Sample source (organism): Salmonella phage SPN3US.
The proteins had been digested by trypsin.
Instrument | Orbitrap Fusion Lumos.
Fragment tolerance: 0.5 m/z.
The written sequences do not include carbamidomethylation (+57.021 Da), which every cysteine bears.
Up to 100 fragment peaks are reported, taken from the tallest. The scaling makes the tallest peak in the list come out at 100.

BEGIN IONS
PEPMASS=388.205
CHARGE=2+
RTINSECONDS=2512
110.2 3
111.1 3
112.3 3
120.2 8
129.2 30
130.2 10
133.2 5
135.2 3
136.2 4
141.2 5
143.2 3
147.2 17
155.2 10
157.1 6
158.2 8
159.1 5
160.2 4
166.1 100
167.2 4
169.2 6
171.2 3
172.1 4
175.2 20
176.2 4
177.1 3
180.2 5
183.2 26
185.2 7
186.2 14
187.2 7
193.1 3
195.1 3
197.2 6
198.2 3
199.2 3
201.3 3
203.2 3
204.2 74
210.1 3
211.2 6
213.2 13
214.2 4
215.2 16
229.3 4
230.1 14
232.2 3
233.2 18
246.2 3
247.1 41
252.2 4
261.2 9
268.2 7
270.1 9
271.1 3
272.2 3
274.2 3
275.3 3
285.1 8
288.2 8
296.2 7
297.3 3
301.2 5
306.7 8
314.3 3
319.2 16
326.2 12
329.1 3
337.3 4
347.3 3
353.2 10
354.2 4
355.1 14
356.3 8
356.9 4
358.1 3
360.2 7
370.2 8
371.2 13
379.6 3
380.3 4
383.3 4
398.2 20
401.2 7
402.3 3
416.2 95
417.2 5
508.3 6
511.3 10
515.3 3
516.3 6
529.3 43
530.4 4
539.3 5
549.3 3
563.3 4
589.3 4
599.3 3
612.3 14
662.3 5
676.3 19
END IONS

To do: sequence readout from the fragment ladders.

Neutral precursor mass: 774.395 Da, from m/z 388.205 at charge 2+.

y series, C-terminal end first, starting from the mass of water plus a proton (19.018):
y1 147.2: +128.2 = K/Q
y2 204.2: +57.0 = G
y3 319.2: +115.0 = D
y4 416.2: +97.0 = P
y5 529.3: +113.1 = L/I
y6 676.3: +147.0 = perhaps F, or M(+15.99)
Remainder from the last y ion to MH+: 99.1 = V

b ladder, read from the N-terminal end, beginning with a proton (1.007):
b2 247.1: +246.1 = a gap consistent with D + M, or F + V, or M(+15.99) + V
b3 360.2: +113.1 = L/I

Result: V[147.0 Da]LPDG(K/Q), incomplete where a mass is shown. Read L as L or I.

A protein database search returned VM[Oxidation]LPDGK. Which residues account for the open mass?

147.0 = M[Oxidation] (calculated 147.035)
The peptide's calculated mass is 774.395 Da.

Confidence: firm, 99%
Peaks accounted for: 129.2 = y(1)-H2O, 147.2 = y(1), 186.2 = y(2)-H2O, 204.2 = y(2), 247.1 = b(2), 301.2 = y(3)-H2O, 319.2 = y(3), 360.2 = b(3), 398.2 = y(4)-H2O, 416.2 = y(4), 417.2 = y(4) M+1, 511.3 = y(5)-H2O, 529.3 = y(5), 530.4 = y(5) M+1, 676.3 = y(6)